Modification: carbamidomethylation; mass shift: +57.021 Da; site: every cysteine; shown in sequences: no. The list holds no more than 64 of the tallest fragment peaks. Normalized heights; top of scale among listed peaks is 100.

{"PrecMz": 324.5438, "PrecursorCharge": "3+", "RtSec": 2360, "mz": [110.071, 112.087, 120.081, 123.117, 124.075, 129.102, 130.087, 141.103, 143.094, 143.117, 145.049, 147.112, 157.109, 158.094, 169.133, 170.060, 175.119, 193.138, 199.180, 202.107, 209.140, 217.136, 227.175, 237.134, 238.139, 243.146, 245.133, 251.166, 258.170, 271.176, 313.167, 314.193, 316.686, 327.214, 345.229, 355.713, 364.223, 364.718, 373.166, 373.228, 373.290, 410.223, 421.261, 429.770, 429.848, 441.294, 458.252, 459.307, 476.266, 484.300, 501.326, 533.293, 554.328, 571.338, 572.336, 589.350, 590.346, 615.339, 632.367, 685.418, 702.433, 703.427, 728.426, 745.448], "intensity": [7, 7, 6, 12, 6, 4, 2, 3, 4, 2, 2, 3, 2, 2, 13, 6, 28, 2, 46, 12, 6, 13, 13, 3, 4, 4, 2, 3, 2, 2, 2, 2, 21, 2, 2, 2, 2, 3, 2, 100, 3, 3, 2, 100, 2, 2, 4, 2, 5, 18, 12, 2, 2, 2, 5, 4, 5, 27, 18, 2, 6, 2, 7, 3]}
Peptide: ILLMGLRR (99%)
Mods: none | Error: -1.5 ppm | Intensity explained: 73% | Cleavages seen: 5 of 7 | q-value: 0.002 | Observed mass: 970.610 Da | Residues whose order the peaks leave open: G5-R7
Fragment assignments: 112.087 is imm. R-NH3, 157.109 is y1-H2O, 158.094 is y1-NH3, 175.119 is y1, 199.180 is a2, 217.136 is internal LM-CO, 227.175 is b2, 245.133 is internal LM, 251.166 is y4^2+, 314.193 is y2-NH3, 316.686 is y5^2+, 327.214 is internal GLR, 364.718 is y6-NH3^2+, 373.228 is y6^2+, 421.261 is y7-NH3^2+, 429.770 is y7^2+, 458.252 is internal MGLR, 484.300 is y4-NH3, 501.326 is y4, 615.339 is y5-NH3, 632.367 is y5, 728.426 is y6-NH3, 745.448 is y6

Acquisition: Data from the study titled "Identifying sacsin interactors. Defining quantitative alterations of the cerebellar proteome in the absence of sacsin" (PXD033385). Species in the dataset: Homo sapiens and Mus musculus. Experimental condition: strain: C57BL/6; material: cerebellum; genotype: Sacs knockout; extract: whole tissue lysate (8 M urea); method: Orbitrap Exploris 480. Proteins were proteolysed with trypsin. Precursor fragmentation: HCD.